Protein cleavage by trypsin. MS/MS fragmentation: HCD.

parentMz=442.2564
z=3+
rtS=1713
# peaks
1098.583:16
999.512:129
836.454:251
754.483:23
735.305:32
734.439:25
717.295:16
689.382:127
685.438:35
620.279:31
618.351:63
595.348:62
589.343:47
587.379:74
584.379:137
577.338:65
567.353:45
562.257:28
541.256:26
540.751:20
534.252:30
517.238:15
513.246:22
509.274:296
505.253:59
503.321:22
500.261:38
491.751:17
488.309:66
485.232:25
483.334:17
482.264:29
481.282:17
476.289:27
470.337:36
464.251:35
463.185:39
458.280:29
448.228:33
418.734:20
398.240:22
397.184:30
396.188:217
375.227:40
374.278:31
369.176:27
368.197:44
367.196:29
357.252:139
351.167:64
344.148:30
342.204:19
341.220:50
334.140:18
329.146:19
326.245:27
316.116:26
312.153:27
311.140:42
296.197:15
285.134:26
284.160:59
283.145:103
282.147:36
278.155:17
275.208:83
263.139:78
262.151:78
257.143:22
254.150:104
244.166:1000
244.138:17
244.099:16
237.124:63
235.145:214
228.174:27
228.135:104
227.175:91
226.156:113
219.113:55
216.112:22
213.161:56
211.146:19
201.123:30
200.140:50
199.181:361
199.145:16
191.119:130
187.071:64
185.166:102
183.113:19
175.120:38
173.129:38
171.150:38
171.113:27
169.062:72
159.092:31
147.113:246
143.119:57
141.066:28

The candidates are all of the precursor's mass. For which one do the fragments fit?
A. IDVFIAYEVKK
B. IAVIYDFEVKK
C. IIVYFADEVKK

It is C, IIVYFADEVKK.

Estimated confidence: very strong, 99%
Peak assignments:
147.11,y1
275.21,y2
374.28,y3
503.32,y4
618.35,y5
689.38,y6
836.45,y7
418.73,y7^2
999.51,y8
500.26,y8^2
1098.58,y9
227.18,b2
326.25,b3
357.25,y3-17
491.75,y8-17^2
199.18,a2
316.12,int ADE
334.14,int FAD
344.15,int DEV
463.19,int FADE